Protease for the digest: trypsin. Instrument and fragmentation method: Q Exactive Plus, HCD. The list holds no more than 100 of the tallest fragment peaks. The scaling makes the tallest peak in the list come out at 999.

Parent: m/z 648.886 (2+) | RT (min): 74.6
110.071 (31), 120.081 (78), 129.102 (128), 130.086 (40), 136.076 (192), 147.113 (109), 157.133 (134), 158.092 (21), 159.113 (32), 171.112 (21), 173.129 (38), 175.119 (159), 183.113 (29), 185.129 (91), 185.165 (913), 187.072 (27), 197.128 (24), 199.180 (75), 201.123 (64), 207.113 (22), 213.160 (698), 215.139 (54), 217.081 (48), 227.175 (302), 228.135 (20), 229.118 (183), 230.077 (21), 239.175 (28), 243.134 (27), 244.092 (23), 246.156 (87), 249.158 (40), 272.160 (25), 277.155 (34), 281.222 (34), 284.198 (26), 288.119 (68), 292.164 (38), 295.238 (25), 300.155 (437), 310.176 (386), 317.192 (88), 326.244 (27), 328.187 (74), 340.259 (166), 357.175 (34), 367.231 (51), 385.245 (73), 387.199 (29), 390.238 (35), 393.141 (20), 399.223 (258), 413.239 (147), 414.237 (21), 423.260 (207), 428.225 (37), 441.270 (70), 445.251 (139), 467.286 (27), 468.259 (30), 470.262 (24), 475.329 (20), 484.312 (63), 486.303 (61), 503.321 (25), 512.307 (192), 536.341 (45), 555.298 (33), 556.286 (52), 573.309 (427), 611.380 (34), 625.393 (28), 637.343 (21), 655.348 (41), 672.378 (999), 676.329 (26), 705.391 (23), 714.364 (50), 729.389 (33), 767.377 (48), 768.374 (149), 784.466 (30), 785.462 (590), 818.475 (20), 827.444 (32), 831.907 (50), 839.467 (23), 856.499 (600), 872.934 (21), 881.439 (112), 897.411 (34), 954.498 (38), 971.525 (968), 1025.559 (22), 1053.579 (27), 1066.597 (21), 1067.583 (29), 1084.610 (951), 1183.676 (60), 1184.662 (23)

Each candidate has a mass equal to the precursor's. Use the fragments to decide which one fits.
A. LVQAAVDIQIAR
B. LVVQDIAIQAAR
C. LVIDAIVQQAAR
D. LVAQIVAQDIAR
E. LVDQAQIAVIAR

Choose C, LVIDAIVQQAAR. Matched b and y ions stand at 5 for A, 7 for B, 16 for C, 6 for D and 8 for E.

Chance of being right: 99%
Matched peaks:
m/z 175.119: y1+
m/z 246.156: y2+
m/z 317.192: y3+
m/z 445.251: y4+
m/z 573.309: y5+
m/z 672.378: y6+
m/z 785.462: y7+
m/z 856.499: y8+
m/z 971.525: y9+
m/z 1084.610: y10+
m/z 1183.676: y11+
m/z 213.160: b2+
m/z 326.244: b3+
m/z 441.270: b4+
m/z 512.307: b5+
m/z 625.393: b6+
m/z 158.092: y1-NH3+
m/z 428.225: y4-NH3+
m/z 556.286: y5-NH3+
m/z 655.348: y6-NH3+
m/z 839.467: y8-NH3+
m/z 954.498: y9-NH3+
m/z 1066.597: y10-H2O+
m/z 1067.583: y10-NH3+
m/z 423.260: b4-H2O+
m/z 185.165: a2+
m/z 484.312: a5+
m/z 157.133: int(AI-CO)
m/z 185.129: int(AI)
m/z 187.072: int(DA)
m/z 201.123: int(ID-CO)
m/z 228.135: int(VQ)
m/z 229.118: int(ID)
m/z 284.198: int(AIV)
m/z 300.155: int(IDA)
m/z 328.187: int(VID)
m/z 399.223: int(VIDA)
m/z 413.239: int(IDAI)